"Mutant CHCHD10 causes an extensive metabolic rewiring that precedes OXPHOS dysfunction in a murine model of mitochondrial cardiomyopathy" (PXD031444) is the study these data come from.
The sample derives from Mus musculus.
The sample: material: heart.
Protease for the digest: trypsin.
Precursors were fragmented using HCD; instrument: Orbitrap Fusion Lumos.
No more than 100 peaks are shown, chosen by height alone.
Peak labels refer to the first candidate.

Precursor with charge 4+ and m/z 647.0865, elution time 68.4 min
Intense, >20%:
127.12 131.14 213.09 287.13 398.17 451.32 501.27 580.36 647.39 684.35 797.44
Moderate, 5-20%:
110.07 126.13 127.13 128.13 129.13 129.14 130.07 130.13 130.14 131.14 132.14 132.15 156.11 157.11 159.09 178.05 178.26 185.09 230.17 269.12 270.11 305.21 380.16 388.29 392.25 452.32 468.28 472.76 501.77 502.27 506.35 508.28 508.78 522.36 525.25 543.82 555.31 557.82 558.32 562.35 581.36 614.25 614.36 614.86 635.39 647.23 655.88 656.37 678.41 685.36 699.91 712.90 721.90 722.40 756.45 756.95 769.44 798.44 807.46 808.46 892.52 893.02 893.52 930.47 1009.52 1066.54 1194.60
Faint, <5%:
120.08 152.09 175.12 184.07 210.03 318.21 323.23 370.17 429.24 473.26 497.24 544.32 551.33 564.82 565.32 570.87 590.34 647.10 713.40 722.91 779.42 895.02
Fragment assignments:
110.07 imm H
126.13 reporter
127.12 reporter
127.13 reporter
128.13 reporter
129.13 reporter
129.14 reporter
130.13 reporter
130.14 reporter
131.14 reporter
131.14 reporter
132.14 reporter
132.15 reporter
159.09 imm W
305.21 intact tag
451.32 y1
452.32 y1 M+1
468.28 b1
472.76 b5++
473.26 b5++ M+1
501.27 b6++
501.77 b6++ M+1
502.27 b6++ M+2
557.82 b7++
558.32 b7++ M+1
562.35 y2-H2O
580.36 y2
581.36 y2 M+1
614.36 b8++
614.86 b8++ M+1
655.88 b9-H2O++
678.41 b3
712.90 b10-H2O++
713.40 b10-H2O++ M+1
721.90 b10++
722.40 b10++ M+1
722.91 b10++ M+2
807.46 b4
808.46 b4 M+1
Best match: (+304.21)-YPIEHGIITNWDDM(+15.99)EK(+304.21) [almost certain, 99%]
Calculated monoisotopic mass: 2584.3129 Da | Mass error: +1.6 ppm | Cleavages seen: 10 of 15 | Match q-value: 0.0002 | Residues whose order the peaks leave open: P2-I3, T9-N10, W11-M14